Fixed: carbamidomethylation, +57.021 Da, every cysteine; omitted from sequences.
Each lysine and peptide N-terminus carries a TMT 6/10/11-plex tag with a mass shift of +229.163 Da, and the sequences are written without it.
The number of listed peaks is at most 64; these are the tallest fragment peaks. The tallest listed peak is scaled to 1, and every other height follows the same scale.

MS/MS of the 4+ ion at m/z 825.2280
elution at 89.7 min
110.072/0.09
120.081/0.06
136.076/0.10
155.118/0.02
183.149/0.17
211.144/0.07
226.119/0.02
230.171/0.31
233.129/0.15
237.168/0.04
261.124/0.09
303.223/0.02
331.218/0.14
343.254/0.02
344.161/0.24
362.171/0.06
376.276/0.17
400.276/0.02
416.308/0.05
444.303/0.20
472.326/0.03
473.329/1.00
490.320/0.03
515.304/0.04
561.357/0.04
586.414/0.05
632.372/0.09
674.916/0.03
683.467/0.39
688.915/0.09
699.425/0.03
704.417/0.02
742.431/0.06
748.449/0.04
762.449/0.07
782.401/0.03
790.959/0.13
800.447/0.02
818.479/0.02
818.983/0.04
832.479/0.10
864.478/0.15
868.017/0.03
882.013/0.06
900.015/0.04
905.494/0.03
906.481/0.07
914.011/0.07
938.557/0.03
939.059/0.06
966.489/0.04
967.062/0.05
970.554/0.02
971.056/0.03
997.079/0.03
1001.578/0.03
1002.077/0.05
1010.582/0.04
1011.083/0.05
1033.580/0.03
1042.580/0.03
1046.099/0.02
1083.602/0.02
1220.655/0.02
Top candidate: TIPYSDKLFGM[Oxidation]VLGSAPYTVPLPK
Certainty: very high, 99%
Lower-ranked matches: none
PTMs: oxidation on M11
Theoretical neutral mass: 3296.8703 Da
Error: +3.8 ppm
Explained intensity: 77%
Bond coverage: 16 of 23
Measured neutral mass: 3296.883 Da
Order not shown by the fragments: P3-Y4, S5-D6, G14-S15, A16-V20
Annotation: imm. F (120.081); imm. Y (136.076); int. IP-CO (183.149); int. IP (211.144); tag ion (230.171); int. PY-CO (233.129); y2++ (237.168); int. PY (261.124); a1 (303.223); b1 (331.218); int. PYT-H2O (344.161); int. PYT (362.171); y1 (376.276); a2 (416.308); b2 (444.303); y2 (473.329); y3 (586.414); b7++ (632.372); y4 (683.467); b8++ (688.915); b4 (704.417); b9++ (762.449); b10++ (790.959); b11++ (864.478); b12-NH3++ (905.494); b6 (906.481); b12++ (914.011); b13++ (970.554); b13++ isotope (971.056); b15-H2O++ (1033.580); b15++ (1042.580)

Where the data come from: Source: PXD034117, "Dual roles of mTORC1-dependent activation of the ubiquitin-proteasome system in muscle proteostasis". The specimen is from Mus musculus. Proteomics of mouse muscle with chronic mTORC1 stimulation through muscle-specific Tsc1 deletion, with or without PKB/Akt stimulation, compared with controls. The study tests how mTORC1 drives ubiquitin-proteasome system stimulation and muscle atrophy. Sample details: material: skeletal muscle. Digested with trypsin. Run on Q Exactive HF.